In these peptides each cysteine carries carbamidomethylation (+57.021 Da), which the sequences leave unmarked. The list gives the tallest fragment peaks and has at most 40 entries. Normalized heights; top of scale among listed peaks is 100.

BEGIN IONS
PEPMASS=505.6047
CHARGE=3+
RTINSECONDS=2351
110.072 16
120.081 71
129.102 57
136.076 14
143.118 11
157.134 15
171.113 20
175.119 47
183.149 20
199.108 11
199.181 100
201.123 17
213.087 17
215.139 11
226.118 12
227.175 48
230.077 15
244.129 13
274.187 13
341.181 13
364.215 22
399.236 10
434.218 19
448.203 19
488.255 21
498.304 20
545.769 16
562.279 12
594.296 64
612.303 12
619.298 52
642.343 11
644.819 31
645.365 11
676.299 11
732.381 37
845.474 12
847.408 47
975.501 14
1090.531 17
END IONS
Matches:
- LLTPDKDLGQCVR: 0.99
PTMs: only the fixed ones; Molecular formula: C64H111N19O21S; Matched intensity: 65%; Bond coverage: 11 of 12; Protein match: 5'-3' exonuclease family protein (MXAN_0335, Q1DFG4); Residues the ladder does not order: none
Peak labels:
143.118: int. LG-28
171.113: int. LG
175.119: y1
199.108: int. TP
199.181: a2
213.087: int. PD
215.139: int. LT
227.175: b2
244.129: int. DK
274.187: y2
341.181: int. PDK
434.218: y3
488.255: y8^2
545.769: y9^2
562.279: y4
594.296: y10^2
612.303: b11-18^2
619.298: y5
644.819: y11^2
732.381: y6
847.408: y7
975.501: y8
1090.531: y9
Further peaks fit a co-eluting peptide: LREVFAQDNVAVVKDGEK, 4+, precursor 505.02. Ions: b3 399.236, y4 448.203, b4 498.304, y8 845.474

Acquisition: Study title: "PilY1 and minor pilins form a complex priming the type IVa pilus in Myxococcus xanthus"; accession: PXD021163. Species: Myxococcus xanthus DK 1622. Sample details: strain: DK1622 derivative. Digestion enzyme: trypsin. Instrument | Q Exactive.